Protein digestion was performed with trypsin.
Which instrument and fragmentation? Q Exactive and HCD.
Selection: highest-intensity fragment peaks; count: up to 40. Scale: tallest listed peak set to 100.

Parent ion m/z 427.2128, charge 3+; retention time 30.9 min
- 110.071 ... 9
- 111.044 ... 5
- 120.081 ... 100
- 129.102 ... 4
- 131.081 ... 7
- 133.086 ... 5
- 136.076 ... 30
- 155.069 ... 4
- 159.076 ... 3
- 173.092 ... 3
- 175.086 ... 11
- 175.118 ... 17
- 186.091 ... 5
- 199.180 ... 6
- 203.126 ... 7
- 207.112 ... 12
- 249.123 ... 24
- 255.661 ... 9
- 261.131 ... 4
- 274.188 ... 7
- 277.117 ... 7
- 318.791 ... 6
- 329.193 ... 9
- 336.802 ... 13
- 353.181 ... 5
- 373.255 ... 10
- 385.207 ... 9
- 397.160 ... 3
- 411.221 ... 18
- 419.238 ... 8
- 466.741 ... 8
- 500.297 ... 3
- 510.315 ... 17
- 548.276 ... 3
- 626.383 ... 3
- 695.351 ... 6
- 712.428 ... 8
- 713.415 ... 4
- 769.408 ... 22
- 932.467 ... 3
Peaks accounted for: 110.071 (imm H), 120.081 (imm F), 136.076 (imm Y), 175.118 (y1), 249.123 (a2), 255.661 (y4++), 274.188 (y2), 277.117 (b2), 373.255 (y3), 385.207 (y6++), 397.160 (int GW[Oxidation]H), 466.741 (y7++), 510.315 (y4), 769.408 (y6), 932.467 (y7)
Candidate: FEAYGW[Oxidation]HVVR - more likely than not, 75%; something else - less likely, 25%
Precursor neutral mass: 1278.617 Da